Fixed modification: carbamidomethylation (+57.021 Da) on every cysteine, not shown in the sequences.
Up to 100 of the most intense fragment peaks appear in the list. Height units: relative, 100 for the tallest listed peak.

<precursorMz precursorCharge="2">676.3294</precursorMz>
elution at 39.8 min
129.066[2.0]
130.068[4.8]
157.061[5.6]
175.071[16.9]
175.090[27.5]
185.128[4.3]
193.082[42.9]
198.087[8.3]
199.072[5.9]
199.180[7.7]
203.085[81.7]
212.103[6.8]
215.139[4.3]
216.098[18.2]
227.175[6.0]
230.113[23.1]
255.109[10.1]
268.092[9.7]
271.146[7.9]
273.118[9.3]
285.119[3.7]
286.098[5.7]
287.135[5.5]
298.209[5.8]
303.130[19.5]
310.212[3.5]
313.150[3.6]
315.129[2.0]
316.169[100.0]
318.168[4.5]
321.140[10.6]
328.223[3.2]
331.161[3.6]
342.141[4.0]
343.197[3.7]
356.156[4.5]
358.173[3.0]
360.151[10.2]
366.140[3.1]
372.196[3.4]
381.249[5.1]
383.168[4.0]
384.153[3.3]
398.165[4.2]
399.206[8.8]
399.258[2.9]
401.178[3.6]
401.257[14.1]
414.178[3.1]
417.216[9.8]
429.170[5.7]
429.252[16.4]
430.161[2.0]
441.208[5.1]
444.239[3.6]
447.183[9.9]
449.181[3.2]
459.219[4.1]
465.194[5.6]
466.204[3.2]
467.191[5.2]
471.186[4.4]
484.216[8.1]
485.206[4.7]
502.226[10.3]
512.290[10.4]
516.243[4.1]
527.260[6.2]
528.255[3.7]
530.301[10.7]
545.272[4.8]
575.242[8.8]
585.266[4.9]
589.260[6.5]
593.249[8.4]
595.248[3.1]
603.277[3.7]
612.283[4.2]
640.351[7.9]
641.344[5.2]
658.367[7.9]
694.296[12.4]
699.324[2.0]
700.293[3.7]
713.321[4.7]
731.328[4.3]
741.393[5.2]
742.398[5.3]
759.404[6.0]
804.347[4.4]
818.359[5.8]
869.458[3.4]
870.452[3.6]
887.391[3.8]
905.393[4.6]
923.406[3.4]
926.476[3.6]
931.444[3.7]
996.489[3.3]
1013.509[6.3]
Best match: MALLTQTQGSQSS, probability 0.99
Modified residues: none
Formula: C54H94N16O22S
Monoisotopic mass: 1350.6449 Da
Share of listed intensity explained: 69%
Backbone bonds with an ion: 9 of 12
From protein: Zinc finger protein with KRAB and SCAN domains 4 (ZKSCAN4, Q969J2)
Protein positions: 156-168
Precursor neutral mass: 1350.644 Da
Explained peaks:
193.082,y2
321.140,y3
465.194,y5
593.249,y6
694.296,y7
923.406,y9
203.085,b2
316.169,b3
429.252,b4
530.301,b5
759.404,b7
175.071,y2-H2O
303.130,y3-H2O
447.183,y5-H2O
575.242,y6-H2O
804.347,y8-H2O
905.393,y9-H2O
512.290,b5-H2O
640.351,b6-H2O
741.393,b7-H2O
869.458,b8-H2O
926.476,b9-H2O
1013.509,b10-H2O
175.090,a2
401.257,a4
185.128,internal-AL
198.087,internal-SQ-H2O
199.180,internal-LL-CO
212.103,internal-TQ-H2O
215.139,internal-LT
216.098,internal-SQ
227.175,internal-LL
230.113,internal-TQ
255.109,internal-QGS-H2O
273.118,internal-QGS
287.135,internal-TQG
310.212,internal-LLT-H2O
313.150,internal-TQT-H2O
328.223,internal-LLT
331.161,internal-TQT
343.197,internal-LTQ
358.173,internal-QTQ
360.151,internal-GSQS
399.258,internal-ALLT
401.178,internal-QGSQ
459.219,internal-TQTQ

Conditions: The sample material stems from Homo sapiens. These are HCD spectra.